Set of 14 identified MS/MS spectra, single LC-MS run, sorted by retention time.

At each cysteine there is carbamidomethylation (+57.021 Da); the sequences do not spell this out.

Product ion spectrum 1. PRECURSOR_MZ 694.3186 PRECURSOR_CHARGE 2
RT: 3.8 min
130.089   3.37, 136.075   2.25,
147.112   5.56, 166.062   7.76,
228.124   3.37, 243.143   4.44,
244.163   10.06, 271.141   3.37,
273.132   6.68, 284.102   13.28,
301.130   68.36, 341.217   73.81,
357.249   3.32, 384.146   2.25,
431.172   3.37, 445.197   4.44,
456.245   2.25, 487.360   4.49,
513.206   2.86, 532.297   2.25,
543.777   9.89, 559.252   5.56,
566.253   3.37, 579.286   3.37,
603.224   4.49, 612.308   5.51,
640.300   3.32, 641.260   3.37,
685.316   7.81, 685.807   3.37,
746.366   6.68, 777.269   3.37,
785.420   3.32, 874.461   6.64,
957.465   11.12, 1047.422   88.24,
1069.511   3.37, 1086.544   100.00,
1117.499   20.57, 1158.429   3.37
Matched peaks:
| m/z | ion |
|---|---|
| 130.089 | y1-NH3+ |
| 147.112 | y1+ |
| 243.143 | a3+ |
| 244.163 | y2+ |
| 271.141 | b3+ |
| 341.217 | y3+ |
| 431.172 | b4+ |
| 456.245 | y4+ |
| 559.252 | y10++ |
| 603.224 | b6+ |
| 685.316 | prec-H2O++ |
| 685.807 | prec-NH3++ |
| 785.420 | y7+ |
| 957.465 | y9+ |
| 1047.422 | b10+ |
| 1117.499 | y10+ |
Best match: GNVCGDSKNDPPK
Assignment confidence: secure
PTMs: only the fixed ones
Elemental formula: C55H90N18O22S
Theoretical neutral mass: 1386.6198 Da
Bonds covered: 7 of 12
Observed mass: 1386.623 Da

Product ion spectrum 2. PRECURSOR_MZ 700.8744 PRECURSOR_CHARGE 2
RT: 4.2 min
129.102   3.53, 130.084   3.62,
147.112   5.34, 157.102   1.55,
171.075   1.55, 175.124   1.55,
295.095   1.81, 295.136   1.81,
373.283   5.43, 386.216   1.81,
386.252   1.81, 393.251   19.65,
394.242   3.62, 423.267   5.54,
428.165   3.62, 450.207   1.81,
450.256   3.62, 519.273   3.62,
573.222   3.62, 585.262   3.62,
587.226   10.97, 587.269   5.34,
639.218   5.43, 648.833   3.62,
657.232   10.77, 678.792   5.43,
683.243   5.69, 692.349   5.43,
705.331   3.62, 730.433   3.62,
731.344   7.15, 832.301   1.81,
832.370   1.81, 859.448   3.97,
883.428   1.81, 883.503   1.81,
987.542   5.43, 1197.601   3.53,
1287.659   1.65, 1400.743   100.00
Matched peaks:
| m/z | ion |
|---|---|
| 129.102 | y1-H2O+ |
| 130.084 | y1-NH3+ |
| 147.112 | y1+ |
| 519.273 | y5+ |
| 692.349 | prec-NH3++ |
| 731.344 | y7+ |
| 859.448 | y8+ |
| 987.542 | y9+ |
| 1197.601 | b11+ |
| 1287.659 | y12+ |
Best match: INADKKPDESVGK
Assignment confidence: probable
PTMs: none
Elemental formula: C59H101N17O22
Theoretical neutral mass: 1399.7307 Da
Bonds covered: 7 of 12
Observed mass: 1399.734 Da

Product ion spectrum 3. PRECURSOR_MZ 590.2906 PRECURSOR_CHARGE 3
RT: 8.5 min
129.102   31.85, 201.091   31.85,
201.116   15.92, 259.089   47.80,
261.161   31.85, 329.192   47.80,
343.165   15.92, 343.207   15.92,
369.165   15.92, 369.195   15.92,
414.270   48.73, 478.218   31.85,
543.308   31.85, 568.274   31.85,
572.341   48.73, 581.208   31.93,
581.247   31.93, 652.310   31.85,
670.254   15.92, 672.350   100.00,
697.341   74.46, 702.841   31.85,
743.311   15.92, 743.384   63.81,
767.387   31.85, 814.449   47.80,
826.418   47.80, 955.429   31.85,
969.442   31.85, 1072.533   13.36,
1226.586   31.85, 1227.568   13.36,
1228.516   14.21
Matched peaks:
| m/z | ion |
|---|---|
| 129.102 | y1-H2O+ |
| 414.270 | y4+ |
| 478.218 | b9++ |
| 543.308 | y5+ |
| 672.350 | y6+ |
| 697.341 | b7+ |
| 743.384 | y7+ |
| 955.429 | b9+ |
Best match: KAEPAAEEEAAEEPVAK
Assignment confidence: probable
PTMs: none
Elemental formula: C75H121N19O30
Theoretical neutral mass: 1767.8527 Da
Bonds covered: 6 of 16
Observed mass: 1767.850 Da

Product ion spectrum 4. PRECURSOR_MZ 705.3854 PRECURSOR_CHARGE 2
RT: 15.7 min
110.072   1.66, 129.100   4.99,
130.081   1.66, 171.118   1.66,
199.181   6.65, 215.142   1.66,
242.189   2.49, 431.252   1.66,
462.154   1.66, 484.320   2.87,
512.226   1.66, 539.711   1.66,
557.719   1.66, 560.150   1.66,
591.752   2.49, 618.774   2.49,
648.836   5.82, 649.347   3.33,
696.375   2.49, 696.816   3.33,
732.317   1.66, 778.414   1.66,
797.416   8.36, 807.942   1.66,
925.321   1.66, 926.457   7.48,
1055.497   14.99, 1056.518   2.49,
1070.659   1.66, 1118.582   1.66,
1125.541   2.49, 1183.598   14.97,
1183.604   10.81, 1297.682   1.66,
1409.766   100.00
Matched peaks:
| m/z | ion |
|---|---|
| 199.181 | a2+ |
| 484.320 | b4+ |
| 648.836 | y11++ |
| 696.375 | prec-H2O++ |
| 797.416 | y7+ |
| 926.457 | y8+ |
| 1055.497 | y9+ |
| 1183.598 | y10+ |
| 1409.766 | prec+ |
Best match: IIKEESTSSLFR
Assignment confidence: probable
PTMs: none
Elemental formula: C62H104N16O21
Theoretical neutral mass: 1408.7562 Da
Bonds covered: 5 of 11
Observed mass: 1408.756 Da

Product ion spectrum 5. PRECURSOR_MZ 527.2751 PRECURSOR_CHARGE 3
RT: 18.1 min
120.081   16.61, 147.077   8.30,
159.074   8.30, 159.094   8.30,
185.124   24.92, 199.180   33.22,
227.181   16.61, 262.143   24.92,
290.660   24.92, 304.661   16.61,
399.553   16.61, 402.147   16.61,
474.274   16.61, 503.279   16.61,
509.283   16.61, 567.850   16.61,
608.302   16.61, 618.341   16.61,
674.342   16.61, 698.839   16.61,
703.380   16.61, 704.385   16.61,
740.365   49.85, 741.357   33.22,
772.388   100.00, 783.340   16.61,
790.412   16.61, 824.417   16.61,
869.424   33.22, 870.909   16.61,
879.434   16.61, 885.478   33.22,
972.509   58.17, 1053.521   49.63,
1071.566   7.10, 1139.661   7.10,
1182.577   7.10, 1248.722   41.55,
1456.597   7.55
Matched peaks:
| m/z | ion |
|---|---|
| 120.081 | immonium F |
| 262.143 | y2+ |
| 304.661 | b5++ |
| 772.388 | y6+ |
| 790.412 | b7-H2O+ |
| 885.478 | y7+ |
| 972.509 | y8+ |
| 1071.566 | y9+ |
Best match: HKDQVSITYFVDK
Assignment confidence: probable
PTMs: none
Elemental formula: C72H110N18O22
Theoretical neutral mass: 1578.8042 Da
Bonds covered: 5 of 12
Observed mass: 1578.803 Da

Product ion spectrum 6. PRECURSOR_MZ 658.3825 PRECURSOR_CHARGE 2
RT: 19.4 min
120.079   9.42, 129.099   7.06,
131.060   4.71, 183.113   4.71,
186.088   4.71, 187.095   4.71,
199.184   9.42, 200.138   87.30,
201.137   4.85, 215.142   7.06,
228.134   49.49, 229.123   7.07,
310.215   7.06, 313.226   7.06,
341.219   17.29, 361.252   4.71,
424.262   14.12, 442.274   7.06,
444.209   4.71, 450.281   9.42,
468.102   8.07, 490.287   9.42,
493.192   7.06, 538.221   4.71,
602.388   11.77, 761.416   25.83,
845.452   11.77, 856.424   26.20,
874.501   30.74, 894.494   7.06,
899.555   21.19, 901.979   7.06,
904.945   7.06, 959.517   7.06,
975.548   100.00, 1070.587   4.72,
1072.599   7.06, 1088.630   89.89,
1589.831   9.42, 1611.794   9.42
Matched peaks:
| m/z | ion |
|---|---|
| 200.138 | a2+ |
| 228.134 | b2+ |
| 313.226 | a3+ |
| 341.219 | b3+ |
| 761.416 | y7+ |
| 874.501 | y8+ |
| 975.548 | y9+ |
| 1088.630 | y10+ |
Best match: NIITINNTATLK
Assignment confidence: probable
PTMs: none
Elemental formula: C57H102N16O19
Theoretical neutral mass: 1314.7507 Da
Bonds covered: 4 of 11
Observed mass: 1314.750 Da

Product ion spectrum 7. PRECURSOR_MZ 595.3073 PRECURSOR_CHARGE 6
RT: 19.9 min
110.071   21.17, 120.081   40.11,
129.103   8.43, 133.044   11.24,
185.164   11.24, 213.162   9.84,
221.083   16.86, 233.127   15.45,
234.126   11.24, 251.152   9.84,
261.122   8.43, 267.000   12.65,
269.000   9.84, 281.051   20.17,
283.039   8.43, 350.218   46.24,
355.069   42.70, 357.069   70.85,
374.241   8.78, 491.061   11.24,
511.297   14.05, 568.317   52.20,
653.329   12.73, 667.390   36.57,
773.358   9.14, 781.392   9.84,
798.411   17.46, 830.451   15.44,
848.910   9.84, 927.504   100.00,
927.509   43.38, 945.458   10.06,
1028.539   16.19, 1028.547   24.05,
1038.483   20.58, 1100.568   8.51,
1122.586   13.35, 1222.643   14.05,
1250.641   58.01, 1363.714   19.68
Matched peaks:
| m/z | ion |
|---|---|
| 110.071 | immonium H |
| 120.081 | immonium F |
| 129.103 | y1-H2O+ |
| 133.044 | immonium C(cam) |
| 185.164 | a2+ |
| 213.162 | b2+ |
| 233.127 | int PY-CO |
| 251.152 | int LH |
| 261.122 | int PY |
| 350.218 | b3+ |
| 374.241 | y3+ |
| 511.297 | y4+ |
| 568.317 | y5+ |
| 667.390 | y6+ |
| 830.451 | y7+ |
| 927.504 | y8+ |
| 1028.547 | y9+ |
| 1122.586 | b10+ |
| 1222.643 | a11+ |
| 1250.641 | b11+ |
| 1363.714 | b12+ |
Best match: VLHPLSHSHNQLCDGLNKGVNFATPYVGHVQK
Assignment confidence: probable
PTMs: only the fixed ones
Elemental formula: C158H244N48O45S
Theoretical neutral mass: 3565.8001 Da
Bonds covered: 12 of 31
Observed mass: 3565.800 Da

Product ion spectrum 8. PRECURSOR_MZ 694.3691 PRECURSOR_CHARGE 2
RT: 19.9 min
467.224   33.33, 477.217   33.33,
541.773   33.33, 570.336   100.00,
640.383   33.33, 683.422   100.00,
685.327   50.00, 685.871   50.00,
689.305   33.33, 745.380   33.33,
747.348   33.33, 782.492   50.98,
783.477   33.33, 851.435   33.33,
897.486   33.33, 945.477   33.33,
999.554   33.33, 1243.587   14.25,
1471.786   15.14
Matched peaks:
| m/z | ion |
|---|---|
| 477.217 | b4+ |
| 570.336 | y5+ |
| 683.422 | y6+ |
| 782.492 | y7+ |
Best match: QFNSEVLPQVAR
Assignment confidence: probable
PTMs: none
Elemental formula: C61H98N18O19
Theoretical neutral mass: 1386.7256 Da
Bonds covered: 4 of 11
Observed mass: 1386.724 Da

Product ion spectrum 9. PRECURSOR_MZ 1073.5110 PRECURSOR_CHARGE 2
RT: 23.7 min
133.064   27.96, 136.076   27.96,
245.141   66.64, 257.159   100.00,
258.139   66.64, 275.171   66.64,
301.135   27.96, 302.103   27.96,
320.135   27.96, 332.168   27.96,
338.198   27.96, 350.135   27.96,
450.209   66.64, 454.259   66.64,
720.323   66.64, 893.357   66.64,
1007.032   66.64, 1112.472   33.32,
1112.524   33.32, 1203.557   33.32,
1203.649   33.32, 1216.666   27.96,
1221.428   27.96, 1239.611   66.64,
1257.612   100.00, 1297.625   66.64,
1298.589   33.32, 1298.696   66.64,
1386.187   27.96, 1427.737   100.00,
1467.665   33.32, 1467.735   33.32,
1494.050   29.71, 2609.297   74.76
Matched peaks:
| m/z | ion |
|---|---|
| 136.076 | immonium Y |
| 275.171 | y2+ |
| 332.168 | b3+ |
| 720.323 | y6+ |
| 1239.611 | y10+ |
| 1467.735 | y12+ |
Best match: MLSSYPEVKPFFNESDQK
Assignment confidence: probable
PTMs: none
Elemental formula: C97H144N22O31S
Theoretical neutral mass: 2145.0089 Da
Bonds covered: 5 of 17
Observed mass: 2145.007 Da

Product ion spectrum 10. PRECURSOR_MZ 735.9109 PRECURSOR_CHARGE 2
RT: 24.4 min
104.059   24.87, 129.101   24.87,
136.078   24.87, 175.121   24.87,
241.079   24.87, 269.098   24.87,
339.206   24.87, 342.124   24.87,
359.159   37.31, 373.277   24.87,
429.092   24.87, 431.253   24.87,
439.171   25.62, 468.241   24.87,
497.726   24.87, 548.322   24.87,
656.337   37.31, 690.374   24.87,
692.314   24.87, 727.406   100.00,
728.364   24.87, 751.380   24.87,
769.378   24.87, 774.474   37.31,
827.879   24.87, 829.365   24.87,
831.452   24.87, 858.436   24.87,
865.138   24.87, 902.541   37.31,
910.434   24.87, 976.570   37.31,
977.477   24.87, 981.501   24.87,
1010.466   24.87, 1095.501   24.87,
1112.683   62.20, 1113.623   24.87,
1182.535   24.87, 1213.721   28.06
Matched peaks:
| m/z | ion |
|---|---|
| 129.101 | y1-H2O+ |
| 241.079 | b2-NH3+ |
| 339.206 | int PLQ |
| 342.124 | b3-NH3+ |
| 359.159 | b3+ |
| 373.277 | y3+ |
| 548.322 | y10-NH3++ |
| 727.406 | prec-NH3++ |
| 751.380 | b7-NH3+ |
| 774.474 | y7+ |
| 902.541 | y8+ |
| 1112.683 | y10+ |
| 1213.721 | y11+ |
Best match: QETPLQATQTILK
Assignment confidence: probable
PTMs: none
Elemental formula: C64H111N17O22
Theoretical neutral mass: 1469.8090 Da
Bonds covered: 5 of 12
Observed mass: 1469.807 Da

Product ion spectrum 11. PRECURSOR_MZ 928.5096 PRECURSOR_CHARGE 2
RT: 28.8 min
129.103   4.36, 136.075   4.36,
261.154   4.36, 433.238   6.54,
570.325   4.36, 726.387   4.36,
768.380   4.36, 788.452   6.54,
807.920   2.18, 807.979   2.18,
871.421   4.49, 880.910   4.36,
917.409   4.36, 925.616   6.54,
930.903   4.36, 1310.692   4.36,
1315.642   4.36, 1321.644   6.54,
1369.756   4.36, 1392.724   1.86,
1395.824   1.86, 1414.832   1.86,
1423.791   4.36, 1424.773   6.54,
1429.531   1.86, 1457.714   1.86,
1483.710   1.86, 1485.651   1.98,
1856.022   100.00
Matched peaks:
| m/z | ion |
|---|---|
| 129.103 | y1-H2O+ |
| 261.154 | y2+ |
| 433.238 | y4+ |
| 570.325 | b5+ |
| 788.452 | y7+ |
| 1310.692 | b11+ |
| 1423.791 | b12+ |
| 1856.022 | prec+ |
Best match: EVLDILRNDELLTANK
Assignment confidence: probable
PTMs: none
Elemental formula: C80H138N22O28
Theoretical neutral mass: 1855.0051 Da
Bonds covered: 5 of 15
Observed mass: 1855.005 Da

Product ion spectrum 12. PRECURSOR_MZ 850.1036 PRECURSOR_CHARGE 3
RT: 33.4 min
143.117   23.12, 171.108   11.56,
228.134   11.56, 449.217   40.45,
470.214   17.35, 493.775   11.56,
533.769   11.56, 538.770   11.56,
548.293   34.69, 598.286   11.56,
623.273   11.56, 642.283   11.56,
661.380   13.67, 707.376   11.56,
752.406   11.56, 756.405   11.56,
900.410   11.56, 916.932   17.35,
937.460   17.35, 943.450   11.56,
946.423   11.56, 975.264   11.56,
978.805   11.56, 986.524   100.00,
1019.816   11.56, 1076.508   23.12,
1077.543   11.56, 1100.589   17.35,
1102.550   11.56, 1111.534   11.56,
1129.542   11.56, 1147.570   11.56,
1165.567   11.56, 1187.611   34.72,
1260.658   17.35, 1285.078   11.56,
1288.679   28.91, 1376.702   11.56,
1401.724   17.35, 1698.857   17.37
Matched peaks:
| m/z | ion |
|---|---|
| 449.217 | y4+ |
| 493.775 | y9++ |
| 548.293 | y5+ |
| 661.380 | y6+ |
| 986.524 | y9+ |
| 1076.508 | b11+ |
| 1100.589 | y10+ |
| 1129.542 | b12-H2O+ |
| 1147.570 | b12+ |
| 1187.611 | y11+ |
| 1260.658 | b13+ |
| 1288.679 | y12+ |
| 1401.724 | y13+ |
Best match: FSSPSESIGAIALTSNPDILVACAK
Assignment confidence: probable
PTMs: only the fixed ones
Elemental formula: C111H182N28O38S
Theoretical neutral mass: 2547.2891 Da
Bonds covered: 9 of 24
Observed mass: 2547.289 Da

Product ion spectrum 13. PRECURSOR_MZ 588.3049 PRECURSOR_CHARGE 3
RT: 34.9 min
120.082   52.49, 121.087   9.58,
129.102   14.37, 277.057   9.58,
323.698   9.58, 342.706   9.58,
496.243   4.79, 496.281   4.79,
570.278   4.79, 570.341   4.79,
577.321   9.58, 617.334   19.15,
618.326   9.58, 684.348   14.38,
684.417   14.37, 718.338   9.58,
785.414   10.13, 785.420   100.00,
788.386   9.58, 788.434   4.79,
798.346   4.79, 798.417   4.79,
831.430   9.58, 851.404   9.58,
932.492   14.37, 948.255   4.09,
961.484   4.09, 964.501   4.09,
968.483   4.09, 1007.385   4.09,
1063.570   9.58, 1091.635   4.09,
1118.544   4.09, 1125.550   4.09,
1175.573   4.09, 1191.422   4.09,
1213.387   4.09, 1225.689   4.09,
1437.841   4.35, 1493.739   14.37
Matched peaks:
| m/z | ion |
|---|---|
| 120.082 | immonium F |
| 121.087 | immonium F isotope |
| 617.334 | y5+ |
| 684.348 | b6+ |
| 785.414 | y7+ |
| 831.430 | b7+ |
| 932.492 | y8+ |
| 961.484 | b8-NH3+ |
| 1175.573 | y10-H2O+ |
Best match: LLEVDNFFPADVVER
Assignment confidence: probable
PTMs: none
Elemental formula: C81H123N19O25
Theoretical neutral mass: 1761.8938 Da
Bonds covered: 4 of 14
Observed mass: 1761.893 Da

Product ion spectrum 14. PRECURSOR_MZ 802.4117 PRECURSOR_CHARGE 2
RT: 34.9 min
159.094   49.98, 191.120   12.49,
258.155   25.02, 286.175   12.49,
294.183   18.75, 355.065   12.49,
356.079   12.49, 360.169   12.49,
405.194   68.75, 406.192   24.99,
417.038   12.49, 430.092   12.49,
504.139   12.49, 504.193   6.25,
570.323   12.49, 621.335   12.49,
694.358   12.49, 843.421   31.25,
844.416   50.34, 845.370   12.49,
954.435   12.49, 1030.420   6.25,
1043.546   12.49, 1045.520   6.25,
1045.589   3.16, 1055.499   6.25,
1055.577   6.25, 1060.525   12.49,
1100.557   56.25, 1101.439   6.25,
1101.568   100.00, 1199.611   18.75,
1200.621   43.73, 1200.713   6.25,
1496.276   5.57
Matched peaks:
| m/z | ion |
|---|---|
| 159.094 | immonium W |
| 191.120 | a2+ |
| 294.183 | y2+ |
| 405.194 | b3+ |
| 570.323 | y4+ |
| 843.421 | y7+ |
| 1043.546 | y9+ |
| 1100.557 | y10+ |
| 1199.611 | y11+ |
Best match: FAWVGSLGSEYIFK
Assignment confidence: probable
PTMs: none
Elemental formula: C79H110N16O20
Theoretical neutral mass: 1602.8082 Da
Bonds covered: 6 of 13
Observed mass: 1602.809 Da

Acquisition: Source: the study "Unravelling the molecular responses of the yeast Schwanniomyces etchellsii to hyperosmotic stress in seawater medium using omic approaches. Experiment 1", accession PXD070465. Conditions of this sample: organism: Schwanniomyces etchellsii; strain: CECT 11406; material: yeast cells. Digestion: trypsin. Instrument of acquisition: TripleTOF 6600+.